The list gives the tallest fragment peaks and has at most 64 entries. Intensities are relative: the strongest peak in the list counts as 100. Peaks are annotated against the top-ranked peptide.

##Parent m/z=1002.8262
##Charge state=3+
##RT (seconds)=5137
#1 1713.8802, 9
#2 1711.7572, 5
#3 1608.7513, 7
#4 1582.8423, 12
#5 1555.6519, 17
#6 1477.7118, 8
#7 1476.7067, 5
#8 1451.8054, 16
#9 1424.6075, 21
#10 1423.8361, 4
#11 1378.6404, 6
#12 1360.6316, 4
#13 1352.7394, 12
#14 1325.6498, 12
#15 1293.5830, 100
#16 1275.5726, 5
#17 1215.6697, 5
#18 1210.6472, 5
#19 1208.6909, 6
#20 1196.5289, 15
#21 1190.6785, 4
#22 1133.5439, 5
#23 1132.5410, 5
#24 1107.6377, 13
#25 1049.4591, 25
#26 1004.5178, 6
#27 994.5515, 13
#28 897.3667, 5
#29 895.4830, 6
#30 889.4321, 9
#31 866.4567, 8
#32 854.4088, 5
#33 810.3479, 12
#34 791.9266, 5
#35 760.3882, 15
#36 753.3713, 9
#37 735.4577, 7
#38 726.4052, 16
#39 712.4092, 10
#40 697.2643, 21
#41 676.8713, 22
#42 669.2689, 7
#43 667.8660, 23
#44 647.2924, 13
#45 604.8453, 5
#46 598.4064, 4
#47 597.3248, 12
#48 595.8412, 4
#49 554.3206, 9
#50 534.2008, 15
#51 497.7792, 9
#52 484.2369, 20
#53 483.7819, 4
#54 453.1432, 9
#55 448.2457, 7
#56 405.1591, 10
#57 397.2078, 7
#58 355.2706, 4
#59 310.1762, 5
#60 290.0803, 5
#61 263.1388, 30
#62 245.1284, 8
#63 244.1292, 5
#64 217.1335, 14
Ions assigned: {"217.1335": "int(PF-CO)", "244.1292": "int(SGV)", "245.1284": "int(PF)", "290.0803": "int(C[+57.0215]E)", "310.1762": "y(2)", "355.2706": "b(3)", "397.2078": "y(3)", "405.1591": "int(PFC[+57.0215])", "448.2457": "b(8)^2+", "453.1432": "int(C[+57.0215]EY)", "484.2369": "y(4)", "497.7792": "b(9)^2+", "534.2008": "int(PFC[+57.0215]E)", "554.3206": "b(10)^2+", "595.8412": "b(11)-H2O^2+", "597.3248": "y(5)", "604.8453": "b(11)^2+", "647.2924": "y(10)^2+", "667.8660": "b(13)-H2O^2+", "676.8713": "b(13)^2+", "697.2643": "int(PFC[+57.0215]EY)", "726.4052": "b(14)^2+", "735.4577": "b(7)", "760.3882": "y(6)", "791.9266": "b(15)^2+", "810.3479": "int(PFC[+57.0215]EYI)", "889.4321": "y(7)", "895.4830": "b(8)", "994.5515": "b(9)", "1049.4591": "y(8)", "1107.6377": "b(10)", "1190.6785": "b(11)-H2O", "1196.5289": "y(9)", "1208.6909": "b(11)", "1275.5726": "y(10)-H2O", "1293.5830": "y(10)", "1352.7394": "b(13)", "1451.8054": "b(14)", "1555.6519": "y(12)", "1582.8423": "b(15)", "1711.7572": "y(14)", "1713.8802": "b(16)"}
Peptide matches:
#1 KIISGVHC[+57.0215]VLTSGVMMPFC[+57.0215]EYISSYK	99%
Mods: carbamidomethylation on C8 and carbamidomethylation on C19
Calculated monoisotopic mass: 3005.4523 Da
Precursor mass error: +1.5 ppm
Backbone bonds with an ion: 19 of 25
Source protein: Inactive ribonuclease-like protein 9 (JEQ12_017984, A0A836D054)
Position in protein: 423-448
Measured neutral mass: 3005.457 Da
Stretches of unproven order: K1-I3, S4-H7, Y25-K26

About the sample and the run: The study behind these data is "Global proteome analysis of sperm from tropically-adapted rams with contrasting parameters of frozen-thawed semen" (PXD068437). The sample was prepared from Ovis aries. Conditions of this sample: strain: hair sheep. Protease for the digest: trypsin. Data acquired on Q Exactive Plus.